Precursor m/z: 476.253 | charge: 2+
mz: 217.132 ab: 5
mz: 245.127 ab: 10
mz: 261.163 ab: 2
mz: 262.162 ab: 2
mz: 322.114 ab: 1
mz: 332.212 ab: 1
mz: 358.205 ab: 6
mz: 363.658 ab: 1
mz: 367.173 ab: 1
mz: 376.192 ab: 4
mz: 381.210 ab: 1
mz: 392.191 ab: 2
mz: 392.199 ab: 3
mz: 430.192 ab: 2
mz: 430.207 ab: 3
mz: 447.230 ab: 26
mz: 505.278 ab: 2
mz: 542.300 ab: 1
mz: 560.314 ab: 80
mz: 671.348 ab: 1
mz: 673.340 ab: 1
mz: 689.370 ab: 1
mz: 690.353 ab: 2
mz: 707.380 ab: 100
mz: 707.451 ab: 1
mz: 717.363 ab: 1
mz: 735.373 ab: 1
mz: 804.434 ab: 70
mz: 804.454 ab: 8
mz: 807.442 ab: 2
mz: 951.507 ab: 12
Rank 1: FPFLANSR
How sure: 99%
Elemental formula: C45H66N12O11
Neutral mass: 950.491 Da
Stretches of unproven order: S7-R8
Ion assignments: a2 (217.132); b2 (245.127); y3 (376.192); b3 (392.199); y4-NH3 (430.207); y4 (447.230); b4 (505.278); y5-H2O (542.300); y5 (560.314); b6-NH3 (673.340); y6-H2O (689.370); b6 (690.353); y6 (707.380); y7 (804.434); precursor (951.507)

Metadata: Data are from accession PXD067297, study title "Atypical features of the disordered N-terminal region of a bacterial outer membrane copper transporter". The sample was prepared from Caulobacter vibrioides NA1000. Conditions of this sample: strain: NA1000; medium: PYE. Proteins were digested with trypsin. For these measurements the instrument was timsTOF Pro.